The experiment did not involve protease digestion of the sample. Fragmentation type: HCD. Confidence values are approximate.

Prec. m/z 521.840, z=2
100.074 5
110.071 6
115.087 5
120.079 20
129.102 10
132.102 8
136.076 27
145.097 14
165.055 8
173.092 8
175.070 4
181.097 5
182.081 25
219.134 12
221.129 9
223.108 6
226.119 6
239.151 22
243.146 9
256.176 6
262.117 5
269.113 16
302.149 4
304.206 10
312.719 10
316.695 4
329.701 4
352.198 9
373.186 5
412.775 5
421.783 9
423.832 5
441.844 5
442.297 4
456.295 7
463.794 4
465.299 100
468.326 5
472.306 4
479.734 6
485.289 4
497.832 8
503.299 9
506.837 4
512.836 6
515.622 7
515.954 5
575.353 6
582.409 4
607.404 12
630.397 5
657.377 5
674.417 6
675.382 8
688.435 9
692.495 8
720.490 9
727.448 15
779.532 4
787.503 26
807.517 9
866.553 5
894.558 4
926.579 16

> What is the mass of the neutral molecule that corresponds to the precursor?
M = (m/z − 1.00728) × 2 = 1041.665 Da.

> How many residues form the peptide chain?
Length: 9 residues.

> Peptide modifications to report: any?
Modifications to report: none.

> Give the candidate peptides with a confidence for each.
1) VRVIRLSSL (confidence 99%)

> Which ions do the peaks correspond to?
y1 = 132.10 | y2 = 219.13 | y5 = 575.35 | y6 = 688.44 | y7 = 787.50 | y8²⁺ = 472.31 | b2 = 256.18 | b4 = 468.33 | b5²⁺ = 312.72 | b7²⁺ = 412.78 | b8²⁺ = 456.30 | y8-NH3 = 926.58 | y8-NH3²⁺ = 463.79 | b2-NH3 = 239.15 | b5-NH3 = 607.40 | b5-NH3²⁺ = 304.21 | b6-NH3 = 720.49 | b7-NH3 = 807.52 | b8-NH3 = 894.56 | precursor-H2O²⁺ = 512.84